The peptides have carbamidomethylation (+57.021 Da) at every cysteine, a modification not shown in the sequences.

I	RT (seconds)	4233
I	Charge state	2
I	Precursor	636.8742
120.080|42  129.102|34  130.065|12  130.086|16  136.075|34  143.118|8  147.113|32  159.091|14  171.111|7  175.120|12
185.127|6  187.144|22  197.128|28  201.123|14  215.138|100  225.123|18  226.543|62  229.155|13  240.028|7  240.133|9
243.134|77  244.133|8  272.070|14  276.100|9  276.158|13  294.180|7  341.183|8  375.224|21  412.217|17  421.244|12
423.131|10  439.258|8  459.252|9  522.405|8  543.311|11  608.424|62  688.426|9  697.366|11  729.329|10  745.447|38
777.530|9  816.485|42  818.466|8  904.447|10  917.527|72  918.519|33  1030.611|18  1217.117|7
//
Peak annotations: y1-18 129.102 | y1-17 130.086 | y1 147.113 | int. SL 201.123 | a2 215.138 | b2-18 225.123 | b2 243.134 | y2 276.158 | y3 375.224 | b4-18 439.258 | y6 688.426 | y7 745.447 | y8 816.485 | y9 917.527 | y10 1030.611
Potential peptides:
  ELITAGSLIVEK [high, 99%]
Molecular formula: C57H101N13O19 | Share of listed intensity explained: 49% | Backbone bonds with an ion: 8 of 11 | Organism: Fervidobacterium changbaicum | Stretches of unproven order: E1-L2, S7-I9

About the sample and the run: The sample derives from Fervidobacterium changbaicum. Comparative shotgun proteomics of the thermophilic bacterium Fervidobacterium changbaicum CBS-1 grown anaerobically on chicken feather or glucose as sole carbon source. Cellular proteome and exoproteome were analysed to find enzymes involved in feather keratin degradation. Experimental condition: strain: CBS-1; genome: CP026721. Protein cleavage by trypsin. The experiment used Orbitrap Exploris 480 as its mass spectrometer.